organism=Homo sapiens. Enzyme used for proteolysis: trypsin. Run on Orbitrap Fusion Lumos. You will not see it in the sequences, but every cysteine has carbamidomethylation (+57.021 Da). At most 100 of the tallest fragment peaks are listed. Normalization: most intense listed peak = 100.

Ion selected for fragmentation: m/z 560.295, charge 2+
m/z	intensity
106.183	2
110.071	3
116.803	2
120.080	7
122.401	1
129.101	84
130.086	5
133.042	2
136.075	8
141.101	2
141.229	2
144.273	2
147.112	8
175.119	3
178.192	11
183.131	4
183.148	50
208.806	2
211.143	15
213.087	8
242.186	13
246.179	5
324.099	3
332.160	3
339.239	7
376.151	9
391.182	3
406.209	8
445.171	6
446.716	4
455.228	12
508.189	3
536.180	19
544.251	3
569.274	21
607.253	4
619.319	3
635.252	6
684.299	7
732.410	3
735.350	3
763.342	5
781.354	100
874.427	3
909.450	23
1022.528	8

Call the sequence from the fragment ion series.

From precursor m/z 560.295 and charge 2+, the neutral mass comes to 1118.575 Da.

y ions: C-terminus first, starting mass water plus a proton (19.018):
y1 147.112: +128.094 = K
y2 246.179: +99.067 = V
y3 406.209: +160.030 = C(+57.02)
y4 569.274: +163.065 = Y
y5 684.299: +115.025 = D
y6 781.354: +97.055 = P
y7 909.450: +128.096 = K
y8 1022.528: +113.078 = L/I
Whole peptide (MH+) minus the last y ion: 97.05 = P

b ladder, read from the N-terminal end, beginning with a proton (1.007):
b2 211.143: +210.136 = a gap that may be L/I + P (this step gives no order)
b3 339.239: +128.096 = K

The match is PLKPDYCVK (calculated mass 1118.579 Da). The ladders do not distinguish L from I.

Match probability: 0.99
Peaks accounted for: y(1) 147.112 | y(2) 246.179 | y(3) 406.209 | y(4) 569.274 | y(5) 684.299 | y(6) 781.354 | y(6)(2+) 391.182 | y(7) 909.450 | y(7)(2+) 455.228 | y(8) 1022.528 | b(2) 211.143 | b(3) 339.239 | y(1)-H2O 129.101 | y(1)-NH3 130.086 | y(6)-H2O 763.342 | y(7)-NH3(2+) 446.716 | a(2) 183.148 | internal PD 213.087 | internal LK 242.186 | internal YC 324.099 | internal PDY 376.151 | internal PDYC 536.180 | internal PDYCV 635.252 | immonium C(cam) 133.042 | immonium Y 136.075